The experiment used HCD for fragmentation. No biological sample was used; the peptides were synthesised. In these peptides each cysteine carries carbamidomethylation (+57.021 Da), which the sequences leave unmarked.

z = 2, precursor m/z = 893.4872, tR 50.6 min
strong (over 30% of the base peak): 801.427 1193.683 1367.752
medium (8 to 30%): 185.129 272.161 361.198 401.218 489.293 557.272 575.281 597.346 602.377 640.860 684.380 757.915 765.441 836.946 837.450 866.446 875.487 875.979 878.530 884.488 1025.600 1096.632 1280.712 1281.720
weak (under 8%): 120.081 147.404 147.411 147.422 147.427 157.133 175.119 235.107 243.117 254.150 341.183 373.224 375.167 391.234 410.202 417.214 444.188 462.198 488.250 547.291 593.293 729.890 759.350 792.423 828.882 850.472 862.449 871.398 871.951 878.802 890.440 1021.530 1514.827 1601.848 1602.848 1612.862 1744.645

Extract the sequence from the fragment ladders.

Precursor m/z 893.4872 at 2+ works out to 1784.960 Da neutral mass.

y series (read from the C-terminus; start 19.018, water plus a proton):
y1 175.119: +156.101 = R
y2 361.198: +186.079 = W
y3 489.293: +128.095 = K
y4 602.377: +113.084 = L/I
y5 765.441: +163.064 = Y
y6 878.530: +113.089 = L/I
y7 1025.600: +147.070 = F
y8 1096.632: +71.032 = A
y9 1193.683: +97.051 = P
y10 1280.712: +87.029 = S
y11 1367.752: +87.040 = S
y12 1514.827: +147.075 = F
y13 1601.848: +87.021 = S
Whole peptide (MH+) minus the last y ion: 184.12 = perhaps A + L/I (order unknown)

b fragments, read from the N-terminus, starting with one proton (1.007):
b2 185.129: +184.122 = perhaps A + L/I (order unknown)
b3 272.161: +87.032 = S
b(n) 593.293: +321.132 = a gap (residues unknown)
b(n) 1021.530: +428.237 = a gap (residues unknown)

So far the sequence reads (184.122 Da)SFSSPAFLYLKWR, with masses in place of the unread parts. L = Leu or Ile.

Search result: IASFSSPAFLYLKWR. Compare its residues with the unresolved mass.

Gap 184.122 -> IA (184.121)
Its calculated mass is 1784.961 Da, and the precursor gives 1784.960.

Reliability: firm, 99%
Peaks accounted for: 120.081 -> imm F, 157.133 -> a2, 175.119 -> y1, 185.129 -> b2, 235.107 -> internal SF, 254.150 -> b3-H2O, 272.161 -> b3, 361.198 -> y2, 401.218 -> b4-H2O, 488.250 -> b5-H2O, 489.293 -> y3, 575.281 -> b6-H2O, 593.293 -> b6, 597.346 -> y9²⁺, 602.377 -> y4, 640.860 -> y10²⁺, 684.380 -> y11²⁺, 757.915 -> y12²⁺, 765.441 -> y5, 792.423 -> y13-H2O²⁺, 801.427 -> y13²⁺, 836.946 -> y14²⁺, 837.450 -> y14²⁺ iso1, 878.530 -> y6, 884.488 -> p-H2O²⁺, 890.440 -> b9-H2O, 1021.530 -> b10, 1025.600 -> y7, 1096.632 -> y8, 1193.683 -> y9, 1280.712 -> y10, 1281.720 -> y10 iso1, 1367.752 -> y11, 1514.827 -> y12, 1601.848 -> y13, 1602.848 -> y13 iso1